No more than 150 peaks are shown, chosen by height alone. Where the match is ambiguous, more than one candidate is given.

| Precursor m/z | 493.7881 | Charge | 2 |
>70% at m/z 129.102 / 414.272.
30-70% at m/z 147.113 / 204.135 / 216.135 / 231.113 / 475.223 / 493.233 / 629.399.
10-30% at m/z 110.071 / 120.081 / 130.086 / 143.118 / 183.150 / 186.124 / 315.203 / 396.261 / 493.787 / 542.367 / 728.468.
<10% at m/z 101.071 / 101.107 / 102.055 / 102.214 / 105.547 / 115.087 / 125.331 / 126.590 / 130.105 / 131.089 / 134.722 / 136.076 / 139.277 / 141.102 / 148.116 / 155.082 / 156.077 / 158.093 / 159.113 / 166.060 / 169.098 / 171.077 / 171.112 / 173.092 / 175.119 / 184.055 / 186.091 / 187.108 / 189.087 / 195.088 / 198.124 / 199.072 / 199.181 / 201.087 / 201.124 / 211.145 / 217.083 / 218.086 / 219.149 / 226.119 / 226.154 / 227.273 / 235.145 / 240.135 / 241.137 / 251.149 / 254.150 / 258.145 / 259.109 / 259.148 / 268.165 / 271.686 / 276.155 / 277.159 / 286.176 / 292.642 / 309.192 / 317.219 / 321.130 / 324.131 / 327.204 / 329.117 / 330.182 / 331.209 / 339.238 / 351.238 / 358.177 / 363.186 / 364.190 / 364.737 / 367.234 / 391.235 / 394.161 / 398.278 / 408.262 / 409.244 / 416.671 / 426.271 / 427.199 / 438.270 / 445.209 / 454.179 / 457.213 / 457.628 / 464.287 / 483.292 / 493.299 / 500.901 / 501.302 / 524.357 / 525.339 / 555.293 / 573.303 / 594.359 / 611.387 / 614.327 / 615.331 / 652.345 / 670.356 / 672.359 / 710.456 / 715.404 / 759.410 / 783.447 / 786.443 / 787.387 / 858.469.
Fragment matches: [(147.113, "y1 +K"), (204.135, "y2 +G"), (317.219, "y3 +I"), (414.272, "y4 +P"), (542.367, "y5 +K"), (271.686, "y5++"), (629.399, "y6 +S"), (315.203, "y6++"), (728.468, "y7 +V"), (364.737, "y7++"), (438.270, "y8++ +F"), (259.109, "b2 +(pyro)-QF"), (358.177, "b3 +V"), (445.209, "b4 +S"), (573.303, "b5 +K"), (670.356, "b6 +P"), (783.447, "b7 +I"), (129.102, "y1-H2O"), (130.086, "y1-NH3"), (186.124, "y2-H2O"), (187.108, "y2-NH3"), (396.261, "y4-H2O"), (525.339, "y5-NH3"), (611.387, "y6-H2O"), (710.456, "y7-H2O"), (427.199, "b4-H2O"), (555.293, "b5-H2O"), (652.345, "b6-H2O"), (231.113, "a2"), (330.182, "a3"), (493.787, "p++"), (143.118, "internal IG-CO"), (171.112, "internal IG"), (183.150, "internal PI-CO"), (198.124, "internal SK-H2O"), (211.145, "internal PI"), (216.135, "internal SK"), (226.154, "internal KP"), (268.165, "internal PIG"), (339.238, "internal KPI"), (426.271, "internal SKPI"), (101.071, "imm(Q)"), (101.107, "imm(K)"), (120.081, "imm(F)"), (130.105, "y1-H2O iso1"), (131.089, "y1-NH3 iso1"), (148.116, "y1 iso1")]
Possible sequences:
  (pyro)-QFVSKPIGK (confidence 99%)
Mods: cyclisation to pyroglutamate on the N-terminus | Chemical formula: C47H75N11O12 | Intensity explained: 71% | Cleavages seen: 8 of 8 | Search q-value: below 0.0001 | Precursor neutral mass: 985.562 Da

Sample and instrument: Cleaved with trypsin. The experiment used HCD for fragmentation.